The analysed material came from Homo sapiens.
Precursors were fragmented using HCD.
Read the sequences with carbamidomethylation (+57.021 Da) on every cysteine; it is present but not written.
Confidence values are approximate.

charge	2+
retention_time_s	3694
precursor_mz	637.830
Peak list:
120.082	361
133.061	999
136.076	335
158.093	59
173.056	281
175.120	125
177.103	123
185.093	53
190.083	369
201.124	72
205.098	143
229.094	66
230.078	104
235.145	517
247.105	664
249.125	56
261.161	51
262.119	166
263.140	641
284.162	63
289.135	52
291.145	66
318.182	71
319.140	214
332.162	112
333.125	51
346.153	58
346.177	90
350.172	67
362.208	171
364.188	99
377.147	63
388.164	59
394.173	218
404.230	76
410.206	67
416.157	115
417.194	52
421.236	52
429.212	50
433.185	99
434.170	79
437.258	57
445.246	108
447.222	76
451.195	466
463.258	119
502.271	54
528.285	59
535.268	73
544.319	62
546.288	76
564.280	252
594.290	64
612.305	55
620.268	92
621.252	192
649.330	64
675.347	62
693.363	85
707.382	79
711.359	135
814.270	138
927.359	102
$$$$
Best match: VYVTTFLGFGGN [very strong]
Modifications: none
Formula: C61H87N13O17
Matched intensity: 74%
Bond coverage: 9 of 11
Protein match: Ectonucleoside triphosphate diphosphohydrolase 7 (ENTPD7, Q9NQZ7)
Location: 307-318
Protein's organism: Homo sapiens
Neutral mass: 1273.645 Da
Stretches of unproven order: V1-Y2, T5-F6
Assigned peaks: y1 +N at 133.061 | y2 +G at 190.083 | y3 +G at 247.105 | y4 +F at 394.173 | y5 +G at 451.195 | y6 +L at 564.280 | b2 +VY at 263.140 | b3 +V at 362.208 | b4 +T at 463.258 | y2-NH3 at 173.056 | y3-H2O at 229.094 | y3-NH3 at 230.078 | y4-NH3 at 377.147 | y5-NH3 at 434.170 | b4-H2O at 445.246 | b6-H2O at 693.363 | a2 at 235.145 | GF-CO internal at 177.103 | VT internal at 201.124 | GF internal at 205.098 | TF internal at 249.125 | FL internal at 261.161 | GFG internal at 262.119 | FLG internal at 318.182 | GFGG internal at 319.140 | TTF-H2O internal at 332.162 | YVT-H2O internal at 346.177 | TTF internal at 350.172 | YVT internal at 364.188 | immonium F at 120.082 | immonium Y at 136.076